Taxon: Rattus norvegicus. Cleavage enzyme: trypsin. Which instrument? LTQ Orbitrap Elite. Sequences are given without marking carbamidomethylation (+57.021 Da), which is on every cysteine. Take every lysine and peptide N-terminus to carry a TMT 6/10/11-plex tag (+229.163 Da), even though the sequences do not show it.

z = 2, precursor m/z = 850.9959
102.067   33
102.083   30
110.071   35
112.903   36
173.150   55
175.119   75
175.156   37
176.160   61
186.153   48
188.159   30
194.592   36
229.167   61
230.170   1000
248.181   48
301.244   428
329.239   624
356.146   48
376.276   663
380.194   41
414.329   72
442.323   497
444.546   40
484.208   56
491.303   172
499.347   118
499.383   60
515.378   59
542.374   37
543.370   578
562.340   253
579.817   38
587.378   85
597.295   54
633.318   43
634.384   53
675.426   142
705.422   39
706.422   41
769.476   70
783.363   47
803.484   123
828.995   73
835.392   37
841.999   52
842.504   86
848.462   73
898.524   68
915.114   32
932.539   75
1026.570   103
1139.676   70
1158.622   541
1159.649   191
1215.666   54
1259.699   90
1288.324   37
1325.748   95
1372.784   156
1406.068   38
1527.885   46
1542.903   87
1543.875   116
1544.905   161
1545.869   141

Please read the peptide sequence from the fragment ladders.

Since the precursor at m/z 850.9959 has charge 2+, its neutral mass is 1699.977 Da.

y ions, from the C-terminus, starting at water plus a proton (19.018):
y1 376.276: +357.258 = K(+229.16)
y2 491.303: +115.027 = D
y3 562.340: +71.037 = A
y4 675.426: +113.086 = L/I
y5 803.484: +128.058 = Q
y(n) 1158.622: +355.138 = a gap, left open
From the last y ion to the intact peptide (MH+): 542.36 = a gap, left open

b series | from N-terminus | start H+ (1.007):
b1 329.239: +328.232 = V with the terminal +229.16
b2 442.323: +113.084 = L/I
b3 543.370: +101.047 = T
b5 769.476: +226.106 = a gap that fits E + P (order open)
b7 1026.570: +257.094 = a gap that fits C(+57.02) + P, or E + Q (order open)

b 769.476 plus y 803.484 differs from the neutral mass plus two protons by 129.03 = E

That gives VLT[226.106]EQLADK; these steps do not settle the rest. L = Leu or Ile.

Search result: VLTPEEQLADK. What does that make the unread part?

Gap 226.106 -> PE (226.095)
Total: 1699.976 Da calculated, 1699.977 Da from the precursor.

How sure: confident, 99%
Peak identities: whole tag at 230.17, a(1) at 301.24, b(1) at 329.24, int PEE at 356.15, y(1) at 376.28, a(2) at 414.33, b(2) at 442.32, int PEEQ at 484.21, y(2) at 491.30, a(3) at 515.38, b(3) at 543.37, y(3) at 562.34, y(8)++ at 579.82, y(4) at 675.43, b(5) at 769.48, y(5) at 803.48, precursor-H2O++ at 842.00, precursor-H2O++ M+1 at 842.50, b(7) at 1026.57, y(8) at 1158.62